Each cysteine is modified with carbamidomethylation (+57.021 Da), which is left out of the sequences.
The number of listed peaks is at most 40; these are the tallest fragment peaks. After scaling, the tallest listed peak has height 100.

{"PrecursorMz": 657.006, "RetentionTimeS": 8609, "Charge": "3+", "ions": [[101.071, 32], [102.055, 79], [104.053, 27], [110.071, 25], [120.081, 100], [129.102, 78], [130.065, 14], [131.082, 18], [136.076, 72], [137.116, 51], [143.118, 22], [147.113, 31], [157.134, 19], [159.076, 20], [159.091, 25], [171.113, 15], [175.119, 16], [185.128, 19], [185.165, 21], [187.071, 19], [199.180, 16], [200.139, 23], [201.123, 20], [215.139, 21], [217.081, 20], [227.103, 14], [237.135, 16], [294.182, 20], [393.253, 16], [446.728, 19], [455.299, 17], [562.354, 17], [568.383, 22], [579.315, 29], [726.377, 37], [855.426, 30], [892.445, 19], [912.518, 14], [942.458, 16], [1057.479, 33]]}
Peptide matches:
1) AKGVVIGTGEN[Deamidated]SEFGEVFK | good
Mods: deamidation on N11
Bonds covered: 11 of 18
What each peak is:
147.113 → y1
294.182 → y2
393.253 → y3
579.315 → y5
726.377 → y6
855.426 → y7
942.458 → y8
1057.479 → y9
200.139 → b2
455.299 → b5
568.383 → b6
912.518 → b10
129.102 → y1-H2O
120.081 → b3-H2O 2+
102.055 → imm. E

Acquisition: The origin of the sample is Homo sapiens. The sample: material: prostate tissue (FFPE radical prostatectomy); extract: whole cell protein extract, SAX fractionated; method: Super-SILAC spike-in reference, Q Exactive. Proteins were cut into peptides with trypsin. Spectra were acquired by HCD fragmentation.